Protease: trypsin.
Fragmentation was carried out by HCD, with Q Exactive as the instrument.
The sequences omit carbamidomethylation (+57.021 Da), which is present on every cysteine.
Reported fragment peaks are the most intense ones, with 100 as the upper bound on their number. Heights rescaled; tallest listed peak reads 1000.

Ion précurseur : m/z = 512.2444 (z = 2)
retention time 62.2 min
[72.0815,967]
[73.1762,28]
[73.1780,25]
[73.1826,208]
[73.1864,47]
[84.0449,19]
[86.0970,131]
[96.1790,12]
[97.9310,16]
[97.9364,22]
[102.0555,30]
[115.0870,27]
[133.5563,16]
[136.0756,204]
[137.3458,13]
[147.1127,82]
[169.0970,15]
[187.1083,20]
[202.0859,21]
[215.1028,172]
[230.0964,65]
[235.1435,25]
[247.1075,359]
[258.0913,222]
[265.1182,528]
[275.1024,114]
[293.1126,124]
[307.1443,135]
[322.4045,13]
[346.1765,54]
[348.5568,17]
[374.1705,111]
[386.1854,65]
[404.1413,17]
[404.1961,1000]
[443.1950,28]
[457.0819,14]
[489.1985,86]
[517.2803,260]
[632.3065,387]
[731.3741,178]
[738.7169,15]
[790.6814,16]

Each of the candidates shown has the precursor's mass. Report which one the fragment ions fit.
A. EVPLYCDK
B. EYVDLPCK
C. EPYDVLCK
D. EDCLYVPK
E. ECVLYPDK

Candidate B, EYVDLPCK.

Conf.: confident, 99%
Assignments:
y3 404.20
imm. V 72.08
a2 265.12
y5 632.31
y4 517.28
internal PC 258.09
imm. Y 136.08
y6 731.37
internal VD 215.10
y2 307.14
imm. L/I 86.10
b2 293.11
b2-H2O 275.10
b3-H2O 374.17
b4-H2O 489.20
y1 147.11
internal PC-CO 230.10
y3-H2O 386.19
a1 102.06
internal VD-CO 187.11
imm. E-H2O 84.04